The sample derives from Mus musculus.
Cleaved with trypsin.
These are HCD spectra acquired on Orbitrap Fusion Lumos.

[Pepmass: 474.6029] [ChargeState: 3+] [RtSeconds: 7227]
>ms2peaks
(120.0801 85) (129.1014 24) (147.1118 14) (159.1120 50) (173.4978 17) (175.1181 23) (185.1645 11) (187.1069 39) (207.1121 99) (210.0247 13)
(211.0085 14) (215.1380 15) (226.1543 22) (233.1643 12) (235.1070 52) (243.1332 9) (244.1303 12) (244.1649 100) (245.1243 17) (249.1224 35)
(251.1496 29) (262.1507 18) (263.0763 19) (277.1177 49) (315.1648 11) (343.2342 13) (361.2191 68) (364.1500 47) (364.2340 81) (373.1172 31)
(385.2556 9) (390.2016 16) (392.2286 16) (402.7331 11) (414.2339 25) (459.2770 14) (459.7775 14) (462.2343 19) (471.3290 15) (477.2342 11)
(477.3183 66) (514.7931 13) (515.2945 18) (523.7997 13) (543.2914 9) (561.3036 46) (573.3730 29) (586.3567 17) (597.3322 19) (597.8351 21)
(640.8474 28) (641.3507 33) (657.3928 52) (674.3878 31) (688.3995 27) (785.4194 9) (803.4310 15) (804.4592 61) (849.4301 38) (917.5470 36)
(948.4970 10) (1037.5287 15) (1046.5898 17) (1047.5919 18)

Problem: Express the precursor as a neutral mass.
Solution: Take the m/z, subtract 1.00728, multiply what remains by 3, and you get 1420.787 Da.

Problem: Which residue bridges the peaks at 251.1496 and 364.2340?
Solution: Delta = 113.0844; match: leucine or isoleucine (L/I) (residue mass 113.0841).

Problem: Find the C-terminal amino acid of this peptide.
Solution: R (arginine).

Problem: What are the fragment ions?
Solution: y1+ +R 175.1181, y2+ +S 262.1507, y3+ +V 361.2191, y5+ +VL 573.3730, y6+ +D 688.3995, b2+ +LH 251.1496, b3+ +L 364.2340, b4+ +L 477.3183, b7+ +PC(cam)D 849.4301, b8+ +V 948.4970, y2-NH3+ 245.1243, int PC(cam)D 373.1172

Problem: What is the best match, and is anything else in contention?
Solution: LHLLPC(cam)DVLVSR - 99%

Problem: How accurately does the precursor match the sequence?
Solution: From the calculated m/z, 474.6026, an error of +0.6 ppm follows.

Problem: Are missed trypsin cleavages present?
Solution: Zero.

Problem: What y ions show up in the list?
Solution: y1, y2, y3, y5 and y6.